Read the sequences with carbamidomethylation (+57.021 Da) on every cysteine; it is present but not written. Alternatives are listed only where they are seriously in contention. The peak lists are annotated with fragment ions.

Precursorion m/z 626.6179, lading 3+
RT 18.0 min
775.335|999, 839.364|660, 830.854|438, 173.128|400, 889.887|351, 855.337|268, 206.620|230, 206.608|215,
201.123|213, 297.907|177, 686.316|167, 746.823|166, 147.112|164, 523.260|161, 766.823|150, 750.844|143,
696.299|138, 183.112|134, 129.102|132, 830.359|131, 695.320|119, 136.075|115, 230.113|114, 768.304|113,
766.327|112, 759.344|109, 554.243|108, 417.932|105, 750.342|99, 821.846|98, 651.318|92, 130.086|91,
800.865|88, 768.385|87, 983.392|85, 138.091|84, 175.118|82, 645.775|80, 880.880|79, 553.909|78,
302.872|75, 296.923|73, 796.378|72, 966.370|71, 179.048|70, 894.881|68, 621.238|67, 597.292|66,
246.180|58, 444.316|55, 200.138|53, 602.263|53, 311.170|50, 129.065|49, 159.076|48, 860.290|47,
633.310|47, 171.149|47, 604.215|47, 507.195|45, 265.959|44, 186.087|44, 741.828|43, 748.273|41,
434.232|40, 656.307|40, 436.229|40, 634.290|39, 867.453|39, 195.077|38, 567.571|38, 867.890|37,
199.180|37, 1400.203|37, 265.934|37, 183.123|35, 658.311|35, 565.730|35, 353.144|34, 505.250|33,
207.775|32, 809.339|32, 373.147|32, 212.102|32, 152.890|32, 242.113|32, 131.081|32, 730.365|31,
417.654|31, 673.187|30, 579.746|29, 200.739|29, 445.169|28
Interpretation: unidentified
Measured neutral mass: 1876.832 Da

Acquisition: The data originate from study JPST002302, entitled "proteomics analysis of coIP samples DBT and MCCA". The analysed material came from Mus musculus. The digestion used trypsin. Spectra were recorded on Q Exactive using HCD fragmentation.